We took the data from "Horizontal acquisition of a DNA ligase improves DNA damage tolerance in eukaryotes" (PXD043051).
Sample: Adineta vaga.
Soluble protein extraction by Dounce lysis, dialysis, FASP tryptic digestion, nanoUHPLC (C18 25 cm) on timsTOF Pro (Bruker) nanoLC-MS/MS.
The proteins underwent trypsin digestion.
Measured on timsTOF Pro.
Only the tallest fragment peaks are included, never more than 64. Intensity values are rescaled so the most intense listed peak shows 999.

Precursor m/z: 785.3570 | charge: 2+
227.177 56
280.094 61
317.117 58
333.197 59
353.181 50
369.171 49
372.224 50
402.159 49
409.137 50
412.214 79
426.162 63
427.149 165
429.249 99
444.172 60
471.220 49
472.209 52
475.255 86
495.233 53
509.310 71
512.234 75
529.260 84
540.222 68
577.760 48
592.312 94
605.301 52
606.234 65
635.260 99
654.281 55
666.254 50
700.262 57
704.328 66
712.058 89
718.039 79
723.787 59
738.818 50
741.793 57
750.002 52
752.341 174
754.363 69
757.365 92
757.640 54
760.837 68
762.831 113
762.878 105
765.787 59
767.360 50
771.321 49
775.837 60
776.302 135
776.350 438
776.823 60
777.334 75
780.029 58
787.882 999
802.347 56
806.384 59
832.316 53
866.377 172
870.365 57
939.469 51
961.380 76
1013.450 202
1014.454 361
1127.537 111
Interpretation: QGEEIFNC(+57.02)YGPQK
P(correct): 0.99
Mods: carbamidomethylation on C8; Chemical formula: C68H100N18O23S; Theoretical neutral mass: 1568.6929 Da; Precursor error: +4.1 ppm; Intensity explained: 29%; Precursor neutral mass: 1568.699 Da; Residues whose order the peaks leave open: Q1-E4, P11-K13
Marked peaks:
| m/z | ion |
|---|---|
| 372.224 | y3 |
| 412.214 | y4-NH3 |
| 426.162 | b4-H2O |
| 427.149 | b4-NH3 |
| 429.249 | y4 |
| 444.172 | b4 |
| 540.222 | b5-NH3 |
| 592.312 | y5 |
| 704.328 | b6 |
| 752.341 | y6 |
| 776.350 | precursor-H2O++ |
| 866.377 | y7 |
| 961.380 | b8-NH3 |
| 1013.450 | y8 |